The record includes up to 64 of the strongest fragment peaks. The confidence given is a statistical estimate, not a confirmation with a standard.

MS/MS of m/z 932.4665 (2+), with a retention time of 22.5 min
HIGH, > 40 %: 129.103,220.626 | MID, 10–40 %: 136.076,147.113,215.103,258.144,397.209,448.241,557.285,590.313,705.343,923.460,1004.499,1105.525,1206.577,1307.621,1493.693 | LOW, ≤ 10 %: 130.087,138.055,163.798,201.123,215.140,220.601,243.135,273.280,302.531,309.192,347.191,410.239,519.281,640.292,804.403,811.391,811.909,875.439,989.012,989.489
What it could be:
#1 [Formyl]-TLKGETTTEAVDAATAEK (confidence 0.65)
#2 T[Formyl]LKGETTTEAVDAATAEK (confidence 0.25)
Localization is not certain.
Source protein: Immunoglobulin G-binding protein G (spg, P06654); Location: 237-254; Organism: Streptococcus sp.
Ion assignments (best match):
  129.10 y1-18
  130.09 y1-17
  147.11 y1
  215.10 VD internal
  215.14 a2
  243.14 b2
  258.14 y2-18
  347.19 y3
  410.24 b4-18
  448.24 y4
  519.28 y5
  557.29 b5
  590.31 y6
  705.34 y7
  804.40 y8
  811.39 y16^2
  875.44 y9
  923.46 prec-18^2
  989.49 b9
  1004.50 y10
  1105.53 y11
  1206.58 y12
  1307.62 y13
  1493.69 y15

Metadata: Taxonomy: Toxoplasma gondii RH. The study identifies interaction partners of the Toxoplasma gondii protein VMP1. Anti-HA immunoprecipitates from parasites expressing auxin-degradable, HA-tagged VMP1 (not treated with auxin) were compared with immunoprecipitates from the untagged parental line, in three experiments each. Recorded for this sample: strain: RH TIR1; material: tachyzoites grown in human foreskin fibroblasts; genotype: VMP1 auxin-inducible degron, HA-tagged; treatment: no auxin (IAA); time: 48 h post-infection; extract: anti-HA immunoprecipitate. The proteins had been digested by trypsin. Instrument: Q Exactive HF, HCD.